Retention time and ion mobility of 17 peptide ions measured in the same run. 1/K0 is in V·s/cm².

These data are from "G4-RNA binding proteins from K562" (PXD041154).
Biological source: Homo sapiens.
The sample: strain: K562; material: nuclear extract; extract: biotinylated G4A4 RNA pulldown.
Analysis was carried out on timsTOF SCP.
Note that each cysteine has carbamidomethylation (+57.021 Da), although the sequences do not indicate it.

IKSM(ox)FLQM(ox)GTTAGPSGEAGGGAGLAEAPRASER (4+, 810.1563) RT 19.7 min; 1/K0 = 1.022
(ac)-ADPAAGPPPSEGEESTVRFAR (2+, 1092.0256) RT 22.2 min; 1/K0 = 1.179
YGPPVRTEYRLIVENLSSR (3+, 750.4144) RT 30.6 min; 1/K0 = 0.915
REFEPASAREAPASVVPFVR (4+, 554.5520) RT 24.2 min; 1/K0 = 0.881
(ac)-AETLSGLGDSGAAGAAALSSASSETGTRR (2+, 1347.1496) RT 31.4 min; 1/K0 = 1.337
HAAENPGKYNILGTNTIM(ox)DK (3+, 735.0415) RT 19.2 min; 1/K0 = 0.938
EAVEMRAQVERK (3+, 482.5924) RT 10.2 min; 1/K0 = 0.755
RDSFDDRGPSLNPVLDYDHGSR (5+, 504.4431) RT 22.8 min; 1/K0 = 0.832
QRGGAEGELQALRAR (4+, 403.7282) RT 16.7 min; 1/K0 = 0.725
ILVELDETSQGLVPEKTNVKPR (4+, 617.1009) RT 24.6 min; 1/K0 = 0.898
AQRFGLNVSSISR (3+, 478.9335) RT 21.8 min; 1/K0 = 0.758
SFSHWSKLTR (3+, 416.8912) RT 16.0 min; 1/K0 = 0.739
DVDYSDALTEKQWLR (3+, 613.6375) RT 30.3 min; 1/K0 = 0.861
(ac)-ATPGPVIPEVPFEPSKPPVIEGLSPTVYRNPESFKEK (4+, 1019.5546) RT 35.8 min; 1/K0 = 0.992
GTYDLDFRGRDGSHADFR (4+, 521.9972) RT 19.9 min; 1/K0 = 0.798
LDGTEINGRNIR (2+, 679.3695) RT 17.7 min; 1/K0 = 0.961
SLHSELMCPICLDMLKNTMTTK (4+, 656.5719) RT 34.1 min; 1/K0 = 0.887